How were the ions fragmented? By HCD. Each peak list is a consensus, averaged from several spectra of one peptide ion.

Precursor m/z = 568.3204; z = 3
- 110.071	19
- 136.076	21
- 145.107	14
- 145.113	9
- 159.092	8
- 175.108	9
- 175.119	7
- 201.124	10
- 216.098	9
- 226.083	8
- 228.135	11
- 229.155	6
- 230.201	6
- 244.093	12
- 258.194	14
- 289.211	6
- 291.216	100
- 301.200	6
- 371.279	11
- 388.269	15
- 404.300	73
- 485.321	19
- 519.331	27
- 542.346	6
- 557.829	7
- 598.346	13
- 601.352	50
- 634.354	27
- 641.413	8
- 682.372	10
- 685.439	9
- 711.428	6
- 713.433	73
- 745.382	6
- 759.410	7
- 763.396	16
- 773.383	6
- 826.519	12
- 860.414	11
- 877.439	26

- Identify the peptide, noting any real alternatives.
  [+144.1021]-ILNDIINEDDIK[+144.1021]
Estimated probability: 99%

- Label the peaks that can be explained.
  291.22 y1+, 404.30 y2+, 519.33 y3+, 634.35 y4+, 763.40 y5+, 877.44 y6+, 258.19 b1+, 371.28 b2+, 485.32 b3+, 713.43 b5+, 826.52 b6+, 745.38 y5-H2O+, 860.41 y6-NH3+, 230.20 a1+, 685.44 a5+, 216.10 int NE-CO, 226.08 int NE-H2O, 228.14 int LN, 244.09 int NE, 145.11 cleaved tag

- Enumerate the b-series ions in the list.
  b1, b2, b3, b5 and b6.

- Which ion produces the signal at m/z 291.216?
  m/z: 291.216 | Ion: y1+ | Description: the last residue (K), charge 1+